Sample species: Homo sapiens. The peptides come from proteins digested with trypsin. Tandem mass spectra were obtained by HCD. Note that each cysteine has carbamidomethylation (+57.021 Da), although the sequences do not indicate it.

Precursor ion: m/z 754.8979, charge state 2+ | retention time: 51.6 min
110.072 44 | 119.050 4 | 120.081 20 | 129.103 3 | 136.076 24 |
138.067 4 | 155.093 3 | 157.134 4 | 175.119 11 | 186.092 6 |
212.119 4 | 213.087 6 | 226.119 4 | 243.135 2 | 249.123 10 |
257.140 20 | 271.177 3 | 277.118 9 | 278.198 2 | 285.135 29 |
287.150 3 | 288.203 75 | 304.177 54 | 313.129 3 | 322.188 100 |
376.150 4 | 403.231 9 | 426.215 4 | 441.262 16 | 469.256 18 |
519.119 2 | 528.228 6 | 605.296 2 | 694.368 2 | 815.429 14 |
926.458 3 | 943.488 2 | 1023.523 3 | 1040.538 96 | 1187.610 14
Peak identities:
ion	m/z
y1	175.119
y2	288.203
y3	403.231
y5	605.296
y7	815.429
y8	943.488
y9	1040.538
y10	1187.610
b3	322.188
b4	469.256
b6	694.368
y2-NH3	271.177
y8-NH3	926.458
b3-H2O	304.177
a2	157.134
a4	441.262
int PQ	226.119
int HF-CO	257.140
int HF	285.135
int PLSDD	528.228
immonium H	110.072
immonium F	120.081
Possible peptides: {"AIHFPQPLSDDIR": "very strong, 99%"}
PTMs: none; Bond coverage: 8 of 12; Neutral mass: 1507.781 Da; Order not fixed by the main ion series: A1-H3, P7-L8, S9-D10